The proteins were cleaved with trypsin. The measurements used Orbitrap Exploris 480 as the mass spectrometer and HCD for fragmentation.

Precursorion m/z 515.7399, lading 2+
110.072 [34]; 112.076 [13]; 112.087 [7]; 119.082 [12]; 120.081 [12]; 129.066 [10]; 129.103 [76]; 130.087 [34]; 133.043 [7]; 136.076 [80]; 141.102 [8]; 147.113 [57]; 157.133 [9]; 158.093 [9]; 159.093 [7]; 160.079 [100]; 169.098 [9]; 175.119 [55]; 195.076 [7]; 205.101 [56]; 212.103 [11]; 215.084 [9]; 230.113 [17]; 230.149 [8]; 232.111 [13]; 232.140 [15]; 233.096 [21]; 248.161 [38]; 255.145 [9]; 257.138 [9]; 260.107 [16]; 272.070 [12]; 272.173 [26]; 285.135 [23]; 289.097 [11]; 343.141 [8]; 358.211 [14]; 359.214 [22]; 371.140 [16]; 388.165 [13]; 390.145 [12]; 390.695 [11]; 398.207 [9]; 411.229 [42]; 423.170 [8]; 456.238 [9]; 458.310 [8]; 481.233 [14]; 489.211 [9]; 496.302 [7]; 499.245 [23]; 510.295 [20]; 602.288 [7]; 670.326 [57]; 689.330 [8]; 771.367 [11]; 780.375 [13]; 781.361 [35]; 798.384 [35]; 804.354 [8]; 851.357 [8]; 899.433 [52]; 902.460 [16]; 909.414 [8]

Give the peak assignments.
y1 147.113
y2 248.161
y3 411.229
y4 510.295
y5 670.326
y6 798.384
y7 899.433
b2 233.096
y1-18 129.103
y1-17 130.087
y2-18 230.149
y6-18 780.375
y6-17 781.361
y6-18^2+ 390.695
b2-18 215.084
b3-18 343.141
a2 205.101
int TQ-18 212.103
int TQ 230.113
int C(+57.02)V-28 232.111
int C(+57.02)V 260.107
int QC(+57.02) 289.097
int QC(+57.02)V 388.165
int TQC(+57.02) 390.145
int C(+57.02)VY 423.170
int TQC(+57.02)V 489.211
C(cam) immonium 133.043
Y immonium 136.076

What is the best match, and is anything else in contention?
- MTQC(+57.02)VYTK - 0.99

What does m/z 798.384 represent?
The ion observed at m/z 798.384 is y6. It represents the last 6 residues (QCVYTK), charge 1+.

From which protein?
Phosphoribosylformylglycinamidine synthase (A0A8R1WNH8), residues 151 to 158.

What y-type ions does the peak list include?
y1, y2, y3, y4, y5, y6 and y7.

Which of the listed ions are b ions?
b2.